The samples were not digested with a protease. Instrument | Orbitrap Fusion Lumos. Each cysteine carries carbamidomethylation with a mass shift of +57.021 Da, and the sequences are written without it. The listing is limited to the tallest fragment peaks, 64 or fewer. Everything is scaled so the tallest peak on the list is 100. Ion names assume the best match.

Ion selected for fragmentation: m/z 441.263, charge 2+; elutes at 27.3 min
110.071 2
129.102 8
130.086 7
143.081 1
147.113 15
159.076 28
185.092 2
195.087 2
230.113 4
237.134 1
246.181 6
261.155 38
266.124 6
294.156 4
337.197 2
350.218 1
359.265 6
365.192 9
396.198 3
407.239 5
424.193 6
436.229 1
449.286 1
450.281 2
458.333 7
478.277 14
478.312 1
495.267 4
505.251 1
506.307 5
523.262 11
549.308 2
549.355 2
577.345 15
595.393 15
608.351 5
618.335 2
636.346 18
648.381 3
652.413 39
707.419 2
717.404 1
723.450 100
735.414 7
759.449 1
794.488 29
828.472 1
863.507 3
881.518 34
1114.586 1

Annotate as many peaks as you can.
y1 = 147.113, y2 = 246.181, y3 = 359.265, y4 = 458.333, y5 = 595.393, y6 = 652.413, y7 = 723.450, y8 = 794.488, b2 = 159.076, b3 = 230.113, b5 = 424.193, b6 = 523.262, b7 = 636.346, b8 = 735.414, y1-H2O = 129.102, y1-NH3 = 130.086, b6-H2O = 505.251, b7-H2O = 618.335, b8-H2O = 717.404, a5 = 396.198, a6 = 495.267, a7 = 608.351, a8 = 707.419, precursor = 881.518, internal AA = 143.081, internal GH = 195.087, internal HV = 237.134, internal AGH = 266.124, internal GHV = 294.156, internal HVL = 350.218, internal AGHV = 365.192, internal GHVL = 407.239, internal HVLV = 449.286, imm(H) = 110.071

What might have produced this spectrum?
SAAGHVLVK (prob. 0.99)

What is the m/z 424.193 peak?
The ion observed at m/z 424.193 is b5. It represents the first 5 residues (SAAGH), charge 1+.

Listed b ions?
b2, b3, b5, b6, b7 and b8.

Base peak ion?
m/z: 723.450 | Ion: y7 | Description: the last 7 residues (AGHVLVK), charge 1+